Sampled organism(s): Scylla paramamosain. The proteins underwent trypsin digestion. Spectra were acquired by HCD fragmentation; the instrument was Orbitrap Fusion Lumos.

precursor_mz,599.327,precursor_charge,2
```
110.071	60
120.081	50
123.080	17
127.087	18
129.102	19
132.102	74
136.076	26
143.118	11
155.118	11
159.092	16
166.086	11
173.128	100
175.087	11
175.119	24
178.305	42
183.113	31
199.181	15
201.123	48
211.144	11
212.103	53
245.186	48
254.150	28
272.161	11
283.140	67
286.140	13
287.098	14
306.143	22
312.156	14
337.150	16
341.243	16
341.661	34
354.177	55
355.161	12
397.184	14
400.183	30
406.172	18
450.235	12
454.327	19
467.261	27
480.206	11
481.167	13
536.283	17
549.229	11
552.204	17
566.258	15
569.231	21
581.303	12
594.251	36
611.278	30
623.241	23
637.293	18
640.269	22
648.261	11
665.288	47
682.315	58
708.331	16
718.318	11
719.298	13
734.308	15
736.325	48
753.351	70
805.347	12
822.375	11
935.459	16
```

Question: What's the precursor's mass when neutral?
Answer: The neutral mass is 1196.639 Da, from (m/z − 1.00728) × 2.

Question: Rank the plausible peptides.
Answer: {"IGDNPNAALSLL": 0.99}

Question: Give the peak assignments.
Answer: 132.102 [y1]; 143.118 [a2]; 245.186 [y2]; 254.150 [int(ALS-H2O)]; 272.161 [int(ALS)]; 283.140 [int(PNA)]; 286.140 [b3]; 287.098 [int(GDN)]; 354.177 [int(PNAA)]; 397.184 [int(NPNA)]; 400.183 [b4]; 467.261 [int(PNAAL)]; 480.206 [b5-NH3]; 594.251 [b6-NH3]; 611.278 [b6]; 665.288 [b7-NH3]; 682.315 [b7]; 736.325 [b8-NH3]; 753.351 [b8]; 935.459 [b10-H2O]